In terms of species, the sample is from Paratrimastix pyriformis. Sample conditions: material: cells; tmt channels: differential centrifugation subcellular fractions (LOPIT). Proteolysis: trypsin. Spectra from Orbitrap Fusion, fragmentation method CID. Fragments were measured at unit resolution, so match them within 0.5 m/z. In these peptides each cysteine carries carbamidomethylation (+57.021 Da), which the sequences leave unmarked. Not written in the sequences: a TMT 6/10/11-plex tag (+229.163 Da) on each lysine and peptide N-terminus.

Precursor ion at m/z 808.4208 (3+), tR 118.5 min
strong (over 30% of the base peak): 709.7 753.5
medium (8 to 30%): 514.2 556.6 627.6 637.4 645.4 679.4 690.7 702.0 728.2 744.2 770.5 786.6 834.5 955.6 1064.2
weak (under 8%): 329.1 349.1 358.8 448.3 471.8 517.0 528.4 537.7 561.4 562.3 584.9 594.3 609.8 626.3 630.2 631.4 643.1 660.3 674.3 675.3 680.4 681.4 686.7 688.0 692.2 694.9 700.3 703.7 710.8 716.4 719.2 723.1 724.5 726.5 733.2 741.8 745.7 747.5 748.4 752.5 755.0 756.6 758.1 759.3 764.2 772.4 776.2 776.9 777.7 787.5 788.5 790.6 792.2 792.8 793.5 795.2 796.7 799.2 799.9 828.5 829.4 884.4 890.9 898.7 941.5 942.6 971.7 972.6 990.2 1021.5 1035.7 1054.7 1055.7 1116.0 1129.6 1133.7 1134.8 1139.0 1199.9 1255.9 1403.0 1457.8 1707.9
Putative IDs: {"KEPEIYAIHAGLECGMF": 0.99}
Error: -1.0 ppm
Explained intensity: 43%
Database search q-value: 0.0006
Protein: Aminoacyl-histidine dipeptidase (PAPYR_4967, A0ABQ8UIW2)
Position in protein: 435-451
Precursor neutral mass: 2422.241 Da
Cleavage: one end was not made by the enzyme
Order taken from the database: K1-E2, P3-A7, A10-G11, L12-E13, C14-G15
Annotated peaks:
mz,ion
514.2,y4 or b9 3+
645.4,b7 2+
702.0,b8 2+
709.7,b15 3+
753.5,b16 3+
756.6,y6
770.5,b9 2+
834.5,b11 2+
955.6,b13 2+
1021.5,y9
1064.2,b15 2+
1134.8,y10
1403.0,b8
1707.9,y15